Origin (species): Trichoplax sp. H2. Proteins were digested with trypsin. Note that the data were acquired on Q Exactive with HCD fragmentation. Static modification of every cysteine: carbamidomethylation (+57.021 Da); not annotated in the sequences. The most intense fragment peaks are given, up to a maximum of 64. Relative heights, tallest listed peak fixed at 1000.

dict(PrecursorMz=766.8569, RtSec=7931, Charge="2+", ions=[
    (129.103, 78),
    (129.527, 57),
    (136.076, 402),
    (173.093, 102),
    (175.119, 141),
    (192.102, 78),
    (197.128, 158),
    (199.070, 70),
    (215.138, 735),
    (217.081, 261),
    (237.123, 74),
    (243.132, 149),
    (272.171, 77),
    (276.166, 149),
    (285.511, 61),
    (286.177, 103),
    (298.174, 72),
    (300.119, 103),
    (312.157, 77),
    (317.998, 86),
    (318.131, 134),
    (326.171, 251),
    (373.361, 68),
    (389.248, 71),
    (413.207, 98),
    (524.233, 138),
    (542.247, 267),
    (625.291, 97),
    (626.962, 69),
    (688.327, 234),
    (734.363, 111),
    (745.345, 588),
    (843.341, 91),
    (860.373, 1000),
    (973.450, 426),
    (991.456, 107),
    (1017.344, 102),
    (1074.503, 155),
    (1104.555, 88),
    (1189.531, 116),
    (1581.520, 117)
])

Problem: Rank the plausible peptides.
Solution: ELTDTLN[Deamidated]GGPEETR
How sure: confident

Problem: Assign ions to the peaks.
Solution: 175.12 -> y1 | 199.07 -> int TD-H2O | 215.14 -> a2 | 217.08 -> int TD | 243.13 -> b2 | 276.17 -> y2 | 300.12 -> int TDT-H2O | 318.13 -> int TDT | 326.17 -> b3-H2O | 542.25 -> b5-H2O | 688.33 -> y6 | 745.35 -> y7 | 843.34 -> y8-NH3 | 860.37 -> y8 | 973.45 -> y9 | 1074.50 -> y10 | 1189.53 -> y11

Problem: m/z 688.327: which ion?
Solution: The peak at m/z 688.327 is assigned to y6, which represents the last 6 residues (GPEETR), charge 1+.

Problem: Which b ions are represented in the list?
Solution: b2.